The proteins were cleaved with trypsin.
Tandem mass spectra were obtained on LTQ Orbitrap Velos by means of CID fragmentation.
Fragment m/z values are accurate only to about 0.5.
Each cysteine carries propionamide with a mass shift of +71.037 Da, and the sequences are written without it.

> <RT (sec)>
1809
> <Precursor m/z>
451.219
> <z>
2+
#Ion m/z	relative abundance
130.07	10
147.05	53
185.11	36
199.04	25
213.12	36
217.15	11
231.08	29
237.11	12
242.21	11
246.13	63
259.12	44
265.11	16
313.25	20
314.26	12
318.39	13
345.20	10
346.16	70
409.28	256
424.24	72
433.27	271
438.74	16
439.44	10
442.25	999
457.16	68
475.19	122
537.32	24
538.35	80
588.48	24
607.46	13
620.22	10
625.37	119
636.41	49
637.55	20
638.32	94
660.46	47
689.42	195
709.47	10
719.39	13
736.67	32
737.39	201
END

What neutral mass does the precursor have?
The expression (m/z − 1.00728) × 2 evaluates to 900.423 Da.

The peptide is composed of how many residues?
It has 7 residues.

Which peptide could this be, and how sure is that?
{"EFSEYVK": 0.99}

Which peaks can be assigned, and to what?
[(147.05, "y1"), (246.13, "y2"), (259.12, "b2-H2O"), (313.25, "y5++"), (346.16, "b3-H2O"), (409.28, "y3"), (442.25, "precursor-H2O++"), (475.19, "b4-H2O"), (538.35, "y4"), (625.37, "y5"), (638.32, "b5-H2O"), (737.39, "b6-H2O")]

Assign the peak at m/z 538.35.
That's y4 at m/z 538.35, in other words the last 4 residues (EYVK), charge 1+.

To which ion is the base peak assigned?
The identity of the m/z 442.25 peak is precursor-H2O++: the whole peptide after loss of water.